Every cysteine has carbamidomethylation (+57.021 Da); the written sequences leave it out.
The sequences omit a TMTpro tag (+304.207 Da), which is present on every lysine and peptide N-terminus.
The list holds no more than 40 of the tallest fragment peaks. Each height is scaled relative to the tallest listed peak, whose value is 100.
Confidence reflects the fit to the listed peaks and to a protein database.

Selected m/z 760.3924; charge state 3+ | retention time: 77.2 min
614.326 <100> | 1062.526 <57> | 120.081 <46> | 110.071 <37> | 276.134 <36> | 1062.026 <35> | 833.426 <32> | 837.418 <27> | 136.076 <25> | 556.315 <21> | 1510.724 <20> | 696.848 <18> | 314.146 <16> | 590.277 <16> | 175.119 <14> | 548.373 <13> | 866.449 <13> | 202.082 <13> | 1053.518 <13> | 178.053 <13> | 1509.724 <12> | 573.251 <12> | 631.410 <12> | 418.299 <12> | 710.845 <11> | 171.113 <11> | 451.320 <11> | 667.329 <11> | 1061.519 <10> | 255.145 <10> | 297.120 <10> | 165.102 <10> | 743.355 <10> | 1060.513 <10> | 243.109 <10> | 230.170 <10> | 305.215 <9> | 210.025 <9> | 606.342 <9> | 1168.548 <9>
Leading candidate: SVDSSLCDLLRDPSASPR, probability 90%
PTMs: only the fixed ones; Explained intensity: 32%; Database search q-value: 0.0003; Organism: Mus musculus; Precursor neutral mass: 2278.155 Da; Order taken from the database: S1-D3, S4-C7, L9-D12, P13-P17
Explained peaks: [(175.119, "y1+"), (614.326, "y6+"), (556.315, "y10++"), (837.418, "y15++"), (606.342, "b3+"), (1053.518, "b7+"), (1168.548, "b8+"), (833.426, "b12++"), (255.145, "y2-NH3+"), (305.215, "cleaved tag")]

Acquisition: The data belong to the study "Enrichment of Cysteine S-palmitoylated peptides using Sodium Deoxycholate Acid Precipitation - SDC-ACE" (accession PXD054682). Species in the dataset: Acyrthosiphon pisum and Mus musculus. The sample: material: tissue membrane protein fraction (pooled TMT mix of six tissues); tmt channels: kidney, heart, brain, liver, brown adipose tissue, white adipose tissue (2 replicates each), tissue mixture; extract: SDC-ACE enriched de-palmitoylated peptides; method: TMTpro labelling, high pH RP fractionation, Orbitrap Exploris 480, HCD; fraction: high pH fraction 05. Proteolysis: trypsin. The fragmentation method was HCD.